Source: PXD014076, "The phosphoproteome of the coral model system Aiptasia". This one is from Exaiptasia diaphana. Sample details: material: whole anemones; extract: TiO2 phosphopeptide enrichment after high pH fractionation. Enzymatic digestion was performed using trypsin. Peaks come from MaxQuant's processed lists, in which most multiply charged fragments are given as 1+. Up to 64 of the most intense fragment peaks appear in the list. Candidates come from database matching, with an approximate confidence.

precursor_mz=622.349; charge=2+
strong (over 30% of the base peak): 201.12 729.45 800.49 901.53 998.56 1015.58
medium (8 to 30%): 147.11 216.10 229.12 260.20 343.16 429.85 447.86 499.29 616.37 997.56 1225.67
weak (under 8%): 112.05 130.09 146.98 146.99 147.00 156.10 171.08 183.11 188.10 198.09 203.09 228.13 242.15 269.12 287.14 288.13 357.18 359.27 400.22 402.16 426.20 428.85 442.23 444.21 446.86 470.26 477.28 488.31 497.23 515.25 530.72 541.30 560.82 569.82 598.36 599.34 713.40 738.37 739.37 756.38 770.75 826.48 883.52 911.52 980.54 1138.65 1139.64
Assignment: DINTALQEVLK (very strong)
Mods: none; Elemental formula: C54H94N14O19; Matched intensity: 85%; Bond coverage: 9 of 10; From protein: 40S ribosomal protein S12 (A0A913WST4); Cleavage: one end was not made by the enzyme
Matched peaks: y1+ +K = 147.11, y2+ +L = 260.20, y3+ +V = 359.27, y4+ +E = 488.31, y5+ +Q = 616.37, y6+ +L = 729.45, y7+ +A = 800.49, y8+ +T = 901.53, y9+ +N = 1015.58, b2+ +DI = 229.12, b3+ +N = 343.16, b4+ +T = 444.21, b5+ +A = 515.25, b7+ +LQ = 756.38, y1-NH3+ = 130.09, y5-NH3+ = 599.34, y8-H2O+ = 883.52, y9-H2O+ = 997.56, y9-NH3+ = 998.56, y9-H2O++ = 499.29, b4-H2O+ = 426.20, b5-H2O+ = 497.23, b7-H2O+ = 738.37, b7-NH3+ = 739.37, a2+ = 201.12, int. NT-CO = 188.10, int. NT-H2O = 198.09, int. NT = 216.10, int. IN = 228.13, int. LQ = 242.15, int. NTA-H2O = 269.12, int. NTA = 287.14, int. QEV = 357.18, int. INTA = 400.22, int. ALQE = 442.23, int. LQEV = 470.26